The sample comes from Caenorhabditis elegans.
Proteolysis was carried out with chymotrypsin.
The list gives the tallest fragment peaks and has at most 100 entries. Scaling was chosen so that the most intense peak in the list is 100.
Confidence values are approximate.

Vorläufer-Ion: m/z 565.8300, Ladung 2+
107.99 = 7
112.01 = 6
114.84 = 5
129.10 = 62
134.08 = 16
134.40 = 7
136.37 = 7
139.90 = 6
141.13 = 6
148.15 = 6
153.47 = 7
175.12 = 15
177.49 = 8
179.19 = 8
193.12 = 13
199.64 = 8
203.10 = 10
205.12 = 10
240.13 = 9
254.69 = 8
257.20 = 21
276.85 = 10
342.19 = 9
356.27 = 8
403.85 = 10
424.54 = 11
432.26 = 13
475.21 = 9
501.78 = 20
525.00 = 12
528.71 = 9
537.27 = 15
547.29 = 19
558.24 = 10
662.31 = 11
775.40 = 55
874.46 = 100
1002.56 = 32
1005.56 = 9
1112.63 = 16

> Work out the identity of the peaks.
874.46 y(7)
775.40 y(6)
1002.56 y(8)
257.20 b(2)
501.78 y(8)^2+
547.29 y(4)
175.12 y(1)
432.26 y(3)
662.31 y(5)
356.27 b(3)

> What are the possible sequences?
KKVLDDKER, probability 0.99

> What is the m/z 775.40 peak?
m/z 775.40 is assigned as y(6), that is, the last 6 residues (LDDKER), charge 1+.

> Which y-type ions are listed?
y1, y3, y4, y5, y6, y7 and y8.

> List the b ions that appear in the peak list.
b2 and b3.

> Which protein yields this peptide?
CPG4 domain-containing protein (CELE_E01G4.6, G5EDV0), residues 529 to 537.